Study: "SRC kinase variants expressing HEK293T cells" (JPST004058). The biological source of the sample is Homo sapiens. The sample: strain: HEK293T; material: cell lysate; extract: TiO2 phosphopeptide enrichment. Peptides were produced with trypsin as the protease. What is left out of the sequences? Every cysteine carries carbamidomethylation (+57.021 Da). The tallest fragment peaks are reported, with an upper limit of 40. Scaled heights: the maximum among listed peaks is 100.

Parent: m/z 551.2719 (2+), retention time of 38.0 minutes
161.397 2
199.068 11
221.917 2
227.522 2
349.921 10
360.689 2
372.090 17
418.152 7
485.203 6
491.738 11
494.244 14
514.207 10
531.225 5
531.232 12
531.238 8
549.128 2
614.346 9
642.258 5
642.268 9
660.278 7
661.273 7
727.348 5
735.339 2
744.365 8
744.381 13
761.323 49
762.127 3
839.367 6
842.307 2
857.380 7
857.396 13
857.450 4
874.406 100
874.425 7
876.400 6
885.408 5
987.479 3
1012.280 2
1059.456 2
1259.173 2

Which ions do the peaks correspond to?
418.152 -> y2; 531.232 -> y3; 660.278 -> y4; 761.323 -> y5; 874.406 -> y6; 987.479 -> y7; 494.244 -> y7^2+; 514.207 -> y3-NH3; 642.268 -> y4-H2O; 857.380 -> y6-NH3

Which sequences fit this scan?
* NILTEIY[Phospho]R | secure, 99%

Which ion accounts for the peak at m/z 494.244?
You are looking at y7^2+ at m/z 494.244, which corresponds to the last 7 residues (ILTEIYR), charge 2+.

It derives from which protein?
Ras-related protein Rab-11B (RAB11B, Q15907), residues 167 to 174.